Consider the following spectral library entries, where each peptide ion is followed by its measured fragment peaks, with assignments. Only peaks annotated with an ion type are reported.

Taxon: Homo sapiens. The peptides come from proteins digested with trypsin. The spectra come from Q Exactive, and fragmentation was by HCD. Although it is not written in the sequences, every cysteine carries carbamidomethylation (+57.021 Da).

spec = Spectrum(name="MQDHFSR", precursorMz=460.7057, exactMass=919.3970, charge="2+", m_z=[84.045,101.071,104.053,110.072,112.087,120.081,175.119,225.098,243.080,244.093,253.093,260.106,262.151,273.643,331.156,375.134,386.180,386.673,395.185,409.219,452.194,546.278,661.305,772.338,789.364], intensity=[0.07,0.05,1.00,0.22,0.05,0.07,0.15,0.06,0.11,0.07,0.08,0.15,0.18,0.16,0.09,0.05,0.24,0.33,0.07,0.29,0.07,0.60,0.60,0.08,0.21], label=["Imm-Q-NH3","Imm-Q","Imm-M","Imm-H","Imm-R-NH3","Imm-F","y1","int DH-CO","b2-NH3","int QD","int DH","b2","y2","y4++","y5++","b3","y6-H2O++","y6-NH3++","y6++","y3","precursor-NH3++","y4","y5","y6-NH3","y6"])
Confidence: confident, 99%